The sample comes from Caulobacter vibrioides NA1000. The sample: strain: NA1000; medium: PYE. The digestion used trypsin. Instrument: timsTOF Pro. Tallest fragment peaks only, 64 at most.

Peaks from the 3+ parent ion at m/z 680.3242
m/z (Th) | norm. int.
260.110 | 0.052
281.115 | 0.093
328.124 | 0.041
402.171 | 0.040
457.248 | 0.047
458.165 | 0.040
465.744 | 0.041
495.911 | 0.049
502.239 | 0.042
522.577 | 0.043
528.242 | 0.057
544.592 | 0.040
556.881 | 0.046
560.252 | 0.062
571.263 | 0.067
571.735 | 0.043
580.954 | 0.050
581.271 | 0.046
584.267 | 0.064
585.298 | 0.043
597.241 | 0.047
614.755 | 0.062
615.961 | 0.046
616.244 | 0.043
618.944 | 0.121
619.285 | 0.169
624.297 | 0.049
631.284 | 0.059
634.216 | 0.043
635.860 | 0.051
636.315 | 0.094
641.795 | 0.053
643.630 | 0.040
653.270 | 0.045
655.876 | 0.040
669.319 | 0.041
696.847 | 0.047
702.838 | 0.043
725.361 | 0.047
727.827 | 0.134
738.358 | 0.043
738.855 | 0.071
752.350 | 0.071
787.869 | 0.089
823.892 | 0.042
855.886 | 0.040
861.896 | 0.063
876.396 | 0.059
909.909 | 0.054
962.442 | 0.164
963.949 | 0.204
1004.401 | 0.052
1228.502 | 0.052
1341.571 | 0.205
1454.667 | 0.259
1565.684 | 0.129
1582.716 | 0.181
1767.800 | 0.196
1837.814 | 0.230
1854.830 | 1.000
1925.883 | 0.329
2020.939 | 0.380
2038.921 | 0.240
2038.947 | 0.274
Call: LASGQQLISHGSGGDAHAAFD, 0.99
Modifications: none
Formula: C86H131N27O31
Mass error: +0.2 ppm
Source protein: Ribosome hibernation promoting factor (hpf, A0A0H3CE34)
Neutral mass: 2037.951 Da
Specificity: one end was not made by the enzyme
Assigned peaks: 281.115 y2+; 402.171 y8++; 457.248 b5+; 560.252 y5+; 585.298 b6+; 614.755 y13++; 631.284 y6+; 727.827 y15++; 855.886 y17++; 1004.401 y11+; 1228.502 y13+; 1341.571 y14+; 1454.667 y15+; 1565.684 y16-NH3+; 1582.716 y16+; 1767.800 y18+; 1837.814 y19-NH3+; 1854.830 y19+; 1925.883 y20+; 2038.947 parent+